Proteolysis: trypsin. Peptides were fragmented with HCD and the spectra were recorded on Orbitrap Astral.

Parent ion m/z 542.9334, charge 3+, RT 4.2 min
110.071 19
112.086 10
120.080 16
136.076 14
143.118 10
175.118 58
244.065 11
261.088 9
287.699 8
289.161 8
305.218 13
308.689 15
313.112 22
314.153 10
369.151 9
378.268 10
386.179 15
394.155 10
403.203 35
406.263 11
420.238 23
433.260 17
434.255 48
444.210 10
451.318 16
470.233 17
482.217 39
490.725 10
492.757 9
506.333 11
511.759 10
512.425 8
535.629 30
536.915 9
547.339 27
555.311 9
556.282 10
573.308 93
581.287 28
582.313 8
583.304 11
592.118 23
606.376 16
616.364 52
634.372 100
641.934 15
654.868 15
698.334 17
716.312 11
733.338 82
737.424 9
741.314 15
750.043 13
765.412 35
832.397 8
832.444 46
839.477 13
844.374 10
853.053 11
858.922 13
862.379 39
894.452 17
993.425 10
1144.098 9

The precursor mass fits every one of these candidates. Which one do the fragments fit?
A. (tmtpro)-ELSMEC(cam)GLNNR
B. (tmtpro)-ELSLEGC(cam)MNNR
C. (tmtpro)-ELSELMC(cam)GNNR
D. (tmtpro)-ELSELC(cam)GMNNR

The answer is (tmtpro)-ELSMEC(cam)GLNNR, option A. Ion matches (b and y): 12 for A, 7 for B, 7 for C and 7 for D.

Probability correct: 0.99
Explained peaks: 112.086 [R-NH3 immonium], 175.118 [y1], 261.088 [internal ME], 289.161 [y2], 386.179 [y3-NH3], 403.203 [y3], 406.263 [a1], 434.255 [b1], 547.339 [b2], 556.282 [y5-NH3], 573.308 [y5], 606.376 [a3], 616.364 [b3-H2O], 634.372 [b3], 716.312 [y6-NH3], 733.338 [y6], 765.412 [b4], 844.374 [y7-H2O], 862.379 [y7], 894.452 [b5], 993.425 [y8]